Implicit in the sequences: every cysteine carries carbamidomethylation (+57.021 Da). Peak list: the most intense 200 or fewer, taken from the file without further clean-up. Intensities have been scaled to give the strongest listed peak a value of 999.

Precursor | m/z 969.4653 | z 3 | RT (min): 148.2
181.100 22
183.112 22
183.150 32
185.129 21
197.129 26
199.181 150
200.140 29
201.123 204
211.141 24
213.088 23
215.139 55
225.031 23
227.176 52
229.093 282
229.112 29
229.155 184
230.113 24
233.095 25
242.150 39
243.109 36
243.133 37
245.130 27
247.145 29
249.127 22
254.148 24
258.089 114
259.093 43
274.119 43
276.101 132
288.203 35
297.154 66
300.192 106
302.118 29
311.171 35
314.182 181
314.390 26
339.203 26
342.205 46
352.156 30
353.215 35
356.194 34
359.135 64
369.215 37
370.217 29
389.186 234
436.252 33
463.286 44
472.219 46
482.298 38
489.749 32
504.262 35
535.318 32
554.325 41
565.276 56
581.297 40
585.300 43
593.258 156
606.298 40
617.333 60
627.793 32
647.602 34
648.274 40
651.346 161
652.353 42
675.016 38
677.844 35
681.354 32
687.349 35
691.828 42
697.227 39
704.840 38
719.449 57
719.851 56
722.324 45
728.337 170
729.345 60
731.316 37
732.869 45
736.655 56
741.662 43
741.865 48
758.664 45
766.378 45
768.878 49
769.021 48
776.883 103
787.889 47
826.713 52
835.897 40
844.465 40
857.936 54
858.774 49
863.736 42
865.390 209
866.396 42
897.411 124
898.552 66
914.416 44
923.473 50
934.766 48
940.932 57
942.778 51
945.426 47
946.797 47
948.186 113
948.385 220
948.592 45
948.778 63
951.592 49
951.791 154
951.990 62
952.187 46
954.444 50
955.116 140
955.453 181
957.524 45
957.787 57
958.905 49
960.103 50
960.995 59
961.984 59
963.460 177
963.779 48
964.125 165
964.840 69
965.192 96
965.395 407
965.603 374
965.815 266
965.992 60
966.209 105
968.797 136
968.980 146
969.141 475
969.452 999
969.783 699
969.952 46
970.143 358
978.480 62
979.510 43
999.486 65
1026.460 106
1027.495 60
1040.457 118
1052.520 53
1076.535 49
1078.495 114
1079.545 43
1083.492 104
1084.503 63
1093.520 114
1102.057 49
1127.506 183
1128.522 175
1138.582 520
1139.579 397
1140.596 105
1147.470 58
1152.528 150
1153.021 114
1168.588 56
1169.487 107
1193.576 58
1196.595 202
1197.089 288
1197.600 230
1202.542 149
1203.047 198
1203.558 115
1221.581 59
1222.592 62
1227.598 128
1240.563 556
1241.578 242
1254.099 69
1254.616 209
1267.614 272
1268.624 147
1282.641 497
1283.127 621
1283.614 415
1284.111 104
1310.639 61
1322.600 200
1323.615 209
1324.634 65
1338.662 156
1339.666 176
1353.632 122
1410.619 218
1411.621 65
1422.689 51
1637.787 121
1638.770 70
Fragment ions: b3 at 229.09, y4 at 463.29, y6 at 651.35, y6 13C at 652.35, y13-18^2 at 732.87, y13^2 at 741.87, y7 at 766.38, y8 at 897.41, p-18^3 at 963.46, p-17^3 at 963.78, y9 at 1026.46, y10 at 1127.51, y22^2 at 1168.59, y11-18 at 1222.59, y24^2 at 1254.62, y25^2 at 1283.13, b15 at 1310.64, y26^2 at 1339.67
Proposed sequence: GGNIGDGGGAADRVINQ(deam)ILTEMDGMSTKK
Certainty: tentative
Not ruled out: GGNIGDGGGAADRVIN(deam)QILTEMDGMSTKK [speculative]; GGNIGDGGGAADRVINQILTEMDGMSTKK as its M+1 isotope [speculative]
Source protein: Transitional endoplasmic reticulum ATPase (VCP, P55072)
Position in protein: 587-615
Species: Homo sapiens
Measured neutral mass: 2905.374 Da

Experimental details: Taxonomy: Homo sapiens. Sample conditions: material: cell lysate tryptic digest; method: 1D RP UHPLC-MS/MS, 180 min gradient. The sample was digested using trypsin. Acquired with HCD fragmentation.